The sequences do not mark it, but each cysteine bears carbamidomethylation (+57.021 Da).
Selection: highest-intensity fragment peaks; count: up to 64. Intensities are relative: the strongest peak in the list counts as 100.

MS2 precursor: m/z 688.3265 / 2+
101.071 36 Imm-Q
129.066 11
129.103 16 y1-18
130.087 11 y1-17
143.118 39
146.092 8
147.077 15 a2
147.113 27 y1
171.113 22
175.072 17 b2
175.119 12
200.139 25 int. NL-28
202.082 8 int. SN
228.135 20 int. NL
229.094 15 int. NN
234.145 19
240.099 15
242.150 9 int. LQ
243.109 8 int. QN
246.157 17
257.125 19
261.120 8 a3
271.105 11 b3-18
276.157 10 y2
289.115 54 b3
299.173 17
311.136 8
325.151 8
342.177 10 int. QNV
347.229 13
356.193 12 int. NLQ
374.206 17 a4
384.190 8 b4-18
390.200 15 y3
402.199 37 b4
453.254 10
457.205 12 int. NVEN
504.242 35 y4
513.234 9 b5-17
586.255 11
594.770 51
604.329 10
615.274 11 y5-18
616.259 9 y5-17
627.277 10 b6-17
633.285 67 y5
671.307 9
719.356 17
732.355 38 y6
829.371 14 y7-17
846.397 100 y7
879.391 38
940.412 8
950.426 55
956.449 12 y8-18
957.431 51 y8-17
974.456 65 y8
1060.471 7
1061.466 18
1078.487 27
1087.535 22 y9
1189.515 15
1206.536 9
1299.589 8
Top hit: SSNLQNVENNEK
How sure: near certain
PTMs: none
Chemical formula: C54H90N18O24
Mass error: +0.7 ppm
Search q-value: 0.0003
Protein: Zinc finger protein 292 (ZNF292, A0A8V0XLS8)
Measured neutral mass: 1374.638 Da
Order not shown by the fragments: none
Looks chimeric with: AVQQACDQELSK (2+), giving b2 171.113, y2 234.145, b3 299.173, y3 347.229, y5 604.329, y6 719.356, y7 879.391, y8 950.426, y9 1078.487

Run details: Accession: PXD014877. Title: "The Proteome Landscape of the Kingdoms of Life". Sample conditions: organism: Gallus gallus; fraction: high-pH fraction 7. The proteins had been digested by trypsin. Mass spectrometer Q Exactive, fragmentation HCD.